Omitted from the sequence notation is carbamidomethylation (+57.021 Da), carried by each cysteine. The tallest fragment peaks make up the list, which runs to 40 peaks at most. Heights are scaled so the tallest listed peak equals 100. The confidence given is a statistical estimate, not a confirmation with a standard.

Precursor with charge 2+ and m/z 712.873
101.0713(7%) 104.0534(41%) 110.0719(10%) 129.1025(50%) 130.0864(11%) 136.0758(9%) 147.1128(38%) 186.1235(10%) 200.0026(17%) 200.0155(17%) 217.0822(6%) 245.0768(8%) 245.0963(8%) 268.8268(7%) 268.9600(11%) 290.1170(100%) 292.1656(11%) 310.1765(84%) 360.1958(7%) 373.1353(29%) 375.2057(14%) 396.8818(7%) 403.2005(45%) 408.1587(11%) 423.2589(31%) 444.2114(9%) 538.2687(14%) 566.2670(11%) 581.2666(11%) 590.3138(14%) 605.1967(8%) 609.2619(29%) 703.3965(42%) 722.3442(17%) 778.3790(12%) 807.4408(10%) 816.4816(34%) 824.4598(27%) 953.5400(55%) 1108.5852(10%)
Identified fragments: [(147.1128, "y1 +K"), (590.3138, "y5"), (703.3965, "y6 +L"), (816.4816, "y7 +I"), (953.5400, "y8 +H"), (245.0768, "b2 +DE"), (373.1353, "b3 +Q"), (609.2619, "b5 +VH"), (722.3442, "b6 +I"), (129.1025, "y1-H2O"), (130.0864, "y1-NH3"), (217.0822, "a2"), (581.2666, "a5"), (444.2114, "internal EEGK"), (101.0713, "imm Q"), (110.0719, "imm H")]
Assignment: DEQVHILEEGKK
Confidence: 0.99
Alternative assignments: none found
Modified residues: none
Theoretical neutral mass: 1423.7307 Da
Intensity explained: 41%
Bond coverage: 7 of 11
Order not fixed by the main ion series: D1-E2, E8-K11

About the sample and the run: Cleavage enzyme: trypsin. For these measurements the instrument was Q Exactive.